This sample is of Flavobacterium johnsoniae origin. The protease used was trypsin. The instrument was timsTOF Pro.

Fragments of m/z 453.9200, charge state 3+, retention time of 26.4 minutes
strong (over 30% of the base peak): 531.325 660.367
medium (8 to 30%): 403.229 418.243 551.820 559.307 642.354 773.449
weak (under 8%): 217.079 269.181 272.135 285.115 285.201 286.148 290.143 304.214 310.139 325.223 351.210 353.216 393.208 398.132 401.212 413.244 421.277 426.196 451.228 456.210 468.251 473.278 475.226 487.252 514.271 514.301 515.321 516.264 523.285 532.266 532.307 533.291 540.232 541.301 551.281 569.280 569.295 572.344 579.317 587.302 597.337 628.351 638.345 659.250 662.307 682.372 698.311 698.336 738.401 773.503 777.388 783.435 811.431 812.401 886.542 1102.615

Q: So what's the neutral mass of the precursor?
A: 1358.738 Da = 3 × (m/z − 1.00728).

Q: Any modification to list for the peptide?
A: No, none.

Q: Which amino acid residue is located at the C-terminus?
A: Lysine (K).

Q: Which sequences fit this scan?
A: EKSELLEIDRK
Chance of being right: 99%

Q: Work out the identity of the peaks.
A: int(DR) at 272.14; y3-NH3 at 401.21; y3 at 418.24; b4-H2O at 456.21; y4-NH3 at 514.30; y4 at 531.33; y9++ at 551.82; a5 at 559.31; b5-H2O at 569.30; b5 at 587.30; y5-H2O at 642.35; y5 at 660.37; b6-H2O at 682.37; y6 at 773.45; b7-H2O at 811.43; b7-NH3 at 812.40; y7 at 886.54; y9 at 1102.62